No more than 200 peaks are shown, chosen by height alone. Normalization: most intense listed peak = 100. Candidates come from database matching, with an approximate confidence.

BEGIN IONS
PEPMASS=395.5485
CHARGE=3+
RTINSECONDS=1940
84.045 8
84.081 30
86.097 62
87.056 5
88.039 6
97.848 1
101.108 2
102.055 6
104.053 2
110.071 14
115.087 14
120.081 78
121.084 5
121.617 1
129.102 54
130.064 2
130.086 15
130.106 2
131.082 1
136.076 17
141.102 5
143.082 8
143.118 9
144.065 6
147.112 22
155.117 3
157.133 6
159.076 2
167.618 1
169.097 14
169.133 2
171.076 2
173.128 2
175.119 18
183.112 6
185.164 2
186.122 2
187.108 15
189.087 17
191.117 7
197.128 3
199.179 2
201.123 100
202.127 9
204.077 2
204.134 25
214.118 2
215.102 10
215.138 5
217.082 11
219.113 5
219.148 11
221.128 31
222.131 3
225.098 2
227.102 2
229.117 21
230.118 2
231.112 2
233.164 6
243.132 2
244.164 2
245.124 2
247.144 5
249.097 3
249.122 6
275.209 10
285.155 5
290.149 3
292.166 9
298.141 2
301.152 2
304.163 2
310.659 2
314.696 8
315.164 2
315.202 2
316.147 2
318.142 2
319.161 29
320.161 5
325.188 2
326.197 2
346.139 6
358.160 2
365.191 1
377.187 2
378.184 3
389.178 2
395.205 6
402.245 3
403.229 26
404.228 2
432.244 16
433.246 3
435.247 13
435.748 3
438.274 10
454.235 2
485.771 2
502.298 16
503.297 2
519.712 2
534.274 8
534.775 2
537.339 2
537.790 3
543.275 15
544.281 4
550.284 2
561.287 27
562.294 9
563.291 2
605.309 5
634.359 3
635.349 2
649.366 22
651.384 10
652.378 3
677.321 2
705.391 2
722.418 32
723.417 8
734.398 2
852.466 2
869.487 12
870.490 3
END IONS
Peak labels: 84.08 is immonium K-NH3, 87.06 is immonium N, 88.04 is immonium D, 101.11 is immonium K, 120.08 is immonium F, 121.08 is immonium F+i, 129.10 is y(1)-H2O, 130.09 is y(1)-NH3, 130.11 is y(1)-H2O+i, 136.08 is immonium Y, 147.11 is y(1), 187.11 is a(2), 215.10 is b(2), 275.21 is y(2), 285.16 is internal ANV, 298.14 is b(3)-H2O, 316.15 is b(3), 320.16 is internal TFA, 326.20 is y(5)²⁺, 435.25 is y(7)²⁺, 435.75 is y(7)²⁺+i, 438.27 is y(3), 485.77 is y(8)²⁺, 534.27 is y(9)-H2O²⁺, 534.78 is y(9)-H2O²⁺+i, 537.34 is y(4), 634.36 is y(5)-NH3, 651.38 is y(5), 705.39 is y(6)-NH3, 722.42 is y(6), 723.42 is y(6)+i, 852.47 is y(7)-NH3, 869.49 is y(7), 870.49 is y(7)+i
Best match: VDTFANVYKK - 0.99
Formula: C55H85N13O16; Monoisotopic mass: 1183.6237 Da; Precursor error: -0.0 ppm; Share of listed intensity explained: 35%; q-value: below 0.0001; Organism: Nasonia vitripennis

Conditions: In terms of species, the sample is from Nasonia vitripennis. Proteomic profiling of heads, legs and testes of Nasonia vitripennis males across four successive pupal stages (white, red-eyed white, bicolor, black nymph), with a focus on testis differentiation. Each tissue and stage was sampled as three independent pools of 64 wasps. The protease here was trypsin. Acquisition was done on Q Exactive HF.